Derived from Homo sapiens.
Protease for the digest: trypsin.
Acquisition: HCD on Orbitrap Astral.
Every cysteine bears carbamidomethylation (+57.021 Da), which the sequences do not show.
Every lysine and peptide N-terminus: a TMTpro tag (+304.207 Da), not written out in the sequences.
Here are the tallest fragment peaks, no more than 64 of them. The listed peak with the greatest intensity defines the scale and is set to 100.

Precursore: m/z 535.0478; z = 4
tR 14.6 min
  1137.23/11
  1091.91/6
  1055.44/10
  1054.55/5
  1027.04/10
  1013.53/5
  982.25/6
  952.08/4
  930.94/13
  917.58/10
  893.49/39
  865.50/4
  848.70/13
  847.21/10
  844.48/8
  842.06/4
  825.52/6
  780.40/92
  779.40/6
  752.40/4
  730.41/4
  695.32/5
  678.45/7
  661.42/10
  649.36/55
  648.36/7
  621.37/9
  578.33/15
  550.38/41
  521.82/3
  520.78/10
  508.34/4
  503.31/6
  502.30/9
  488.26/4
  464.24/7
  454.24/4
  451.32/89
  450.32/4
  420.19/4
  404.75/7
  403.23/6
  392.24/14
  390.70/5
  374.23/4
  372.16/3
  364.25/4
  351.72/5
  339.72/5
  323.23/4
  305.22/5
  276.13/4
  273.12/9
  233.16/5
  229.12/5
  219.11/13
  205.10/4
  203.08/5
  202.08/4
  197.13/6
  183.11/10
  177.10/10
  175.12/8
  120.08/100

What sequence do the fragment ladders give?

Since the precursor at m/z 535.0478 has charge 4+, its neutral mass is 2136.162 Da.

y ladder, read from the C-terminal end, beginning with water plus a proton (19.018):
y1 451.32: +432.30 = K(+304.21)
y2 550.38: +99.06 = V
y3 678.45: +128.07 = Q
y4 825.52: +147.07 = F
Step from the final y ion to the whole peptide (MH+): 1311.65 = a gap, left open

b fragments, read from the N-terminus, starting with one proton (1.007):
b1 392.24: +391.23 = S with the terminal +304.21
b2 578.33: +186.09 = W
b3 649.36: +71.03 = A
b4 780.40: +131.04 = M
b5 893.49: +113.09 = L/I

Across the two ladders, b 893.49 to the complement of y 825.52: 419.17 = a gap, left open

That gives SWAML(419.17 Da)FQVK; these steps do not settle the rest. L is written for L/I.

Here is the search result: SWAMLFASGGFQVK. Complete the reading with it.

FASGG accounts for the 419.17 gap (calc. 419.180).
The whole peptide comes to 2136.169 Da, against 2136.162 measured.

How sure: 0.99
Fragment assignments: immonium F 120.08 | GF-CO internal 177.10 | SGG internal 202.08 | AM internal 203.08 | GF internal 205.10 | FA internal 219.11 | ASGG internal 273.12 | FQ internal 276.13 | tag ion 305.22 | y3^2 339.72 | a1 364.25 | b1 392.24 | y4-NH3^2 404.75 | y1 451.32 | y2 550.38 | b2 578.33 | a3 621.37 | b3 649.36 | y3-NH3 661.42 | y3 678.45 | a4 752.40 | b4 780.40 | y4 825.52 | y5-NH3 865.50 | b5 893.49